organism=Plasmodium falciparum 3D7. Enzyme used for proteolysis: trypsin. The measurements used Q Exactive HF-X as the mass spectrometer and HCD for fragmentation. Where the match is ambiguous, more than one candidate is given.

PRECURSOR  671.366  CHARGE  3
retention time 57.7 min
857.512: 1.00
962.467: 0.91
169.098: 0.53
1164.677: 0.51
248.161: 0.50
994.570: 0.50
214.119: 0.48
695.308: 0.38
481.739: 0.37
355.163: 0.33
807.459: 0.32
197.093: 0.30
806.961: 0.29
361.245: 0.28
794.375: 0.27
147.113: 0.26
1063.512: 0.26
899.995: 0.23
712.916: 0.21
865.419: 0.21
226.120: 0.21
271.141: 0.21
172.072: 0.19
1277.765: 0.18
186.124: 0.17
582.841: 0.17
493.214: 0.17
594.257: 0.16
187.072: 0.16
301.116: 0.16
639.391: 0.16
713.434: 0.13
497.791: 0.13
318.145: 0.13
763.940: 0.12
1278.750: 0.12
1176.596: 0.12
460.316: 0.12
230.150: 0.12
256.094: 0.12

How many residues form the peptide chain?
19 amino acid residues.

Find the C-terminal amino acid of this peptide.
Lysine [K].

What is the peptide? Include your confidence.
- VNGESTFIGIHPSNVVLTK 0.99

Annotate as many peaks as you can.
147.113 [y1], 248.161 [y2], 361.245 [y3], 460.316 [y4], 857.512 [y8], 994.570 [y9], 497.791 [y9^2], 1164.677 [y11], 582.841 [y11^2], 1277.765 [y12], 639.391 [y12^2], 712.916 [y13^2], 806.961 [y15^2], 899.995 [y17^2], 214.119 [b2], 271.141 [b3], 230.150 [y2-18], 197.093 [b2-17], 186.124 [a2], 172.072 [internal-NG], 187.072 [internal-GE], 301.116 [internal-NGE], 807.459 [y15^2 13C]